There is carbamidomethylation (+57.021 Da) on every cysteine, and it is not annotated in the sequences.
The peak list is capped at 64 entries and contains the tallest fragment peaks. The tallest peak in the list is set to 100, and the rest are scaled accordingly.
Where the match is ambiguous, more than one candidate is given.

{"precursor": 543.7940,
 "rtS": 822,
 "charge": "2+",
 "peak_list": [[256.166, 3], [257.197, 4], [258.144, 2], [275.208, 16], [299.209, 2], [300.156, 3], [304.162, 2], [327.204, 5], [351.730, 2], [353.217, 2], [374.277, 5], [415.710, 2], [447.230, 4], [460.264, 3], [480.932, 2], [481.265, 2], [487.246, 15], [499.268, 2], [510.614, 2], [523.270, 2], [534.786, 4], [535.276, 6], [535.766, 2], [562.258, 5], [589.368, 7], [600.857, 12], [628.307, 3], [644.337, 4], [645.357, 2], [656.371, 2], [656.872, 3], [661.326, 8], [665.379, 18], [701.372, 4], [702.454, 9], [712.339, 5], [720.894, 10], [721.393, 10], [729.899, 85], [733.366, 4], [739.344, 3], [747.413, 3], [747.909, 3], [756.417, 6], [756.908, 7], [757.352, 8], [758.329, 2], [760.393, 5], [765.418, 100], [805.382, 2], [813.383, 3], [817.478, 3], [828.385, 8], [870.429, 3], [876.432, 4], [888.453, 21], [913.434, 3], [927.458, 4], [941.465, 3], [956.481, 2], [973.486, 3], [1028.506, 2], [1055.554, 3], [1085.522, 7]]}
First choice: VVGAVVDASNR
Conf.: more likely than not
Peak labels: y9 (888.453), y6 (661.326), y7 (760.393), y5 (562.258), b4 (327.204), y4 (447.230), b3 (256.166), a4 (299.209)

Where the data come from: The origin of the sample is Myxococcus xanthus DK 1622. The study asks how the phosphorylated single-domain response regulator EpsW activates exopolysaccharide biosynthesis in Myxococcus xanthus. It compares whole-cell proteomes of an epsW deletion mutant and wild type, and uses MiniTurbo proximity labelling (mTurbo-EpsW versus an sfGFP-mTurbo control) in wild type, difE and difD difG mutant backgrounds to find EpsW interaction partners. Sample conditions: strain: DK1622 background; material: cells. The digesting enzyme was trypsin. Fragmentation by HCD; spectra measured on Orbitrap Exploris 480.